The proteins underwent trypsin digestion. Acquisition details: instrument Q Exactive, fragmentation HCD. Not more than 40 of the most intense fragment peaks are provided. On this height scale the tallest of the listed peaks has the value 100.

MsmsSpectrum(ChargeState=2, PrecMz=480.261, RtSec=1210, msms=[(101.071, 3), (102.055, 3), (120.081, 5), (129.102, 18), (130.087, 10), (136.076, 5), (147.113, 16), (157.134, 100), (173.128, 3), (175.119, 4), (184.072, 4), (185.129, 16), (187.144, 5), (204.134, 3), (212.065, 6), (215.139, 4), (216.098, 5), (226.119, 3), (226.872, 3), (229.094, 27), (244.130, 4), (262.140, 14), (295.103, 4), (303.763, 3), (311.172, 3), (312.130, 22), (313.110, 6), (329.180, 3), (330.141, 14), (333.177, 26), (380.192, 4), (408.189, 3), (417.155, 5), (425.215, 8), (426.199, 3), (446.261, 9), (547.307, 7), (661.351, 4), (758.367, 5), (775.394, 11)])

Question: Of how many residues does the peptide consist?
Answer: A total of 9 residues.

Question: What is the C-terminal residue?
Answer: Lysine, i.e. K.

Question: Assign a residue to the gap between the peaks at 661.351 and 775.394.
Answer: A difference of 114.043 is observed; it matches asparagine (N), residue mass 114.043.

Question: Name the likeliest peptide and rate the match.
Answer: AINNTIADK
Estimated probability: 99%

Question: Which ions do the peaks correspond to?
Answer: 147.113: y(1), 262.140: y(2), 333.177: y(3), 446.261: y(4), 547.307: y(5), 661.351: y(6), 775.394: y(7), 185.129: b(2), 129.102: y(1)-H2O, 130.087: y(1)-NH3, 244.130: y(2)-H2O, 758.367: y(7)-NH3, 157.134: a(2), 187.144: internal TI-CO, 215.139: internal TI, 216.098: internal NT, 229.094: internal NN, 311.172: internal NTI-H2O, 312.130: internal NNT-H2O, 329.180: internal NTI, 330.141: internal NNT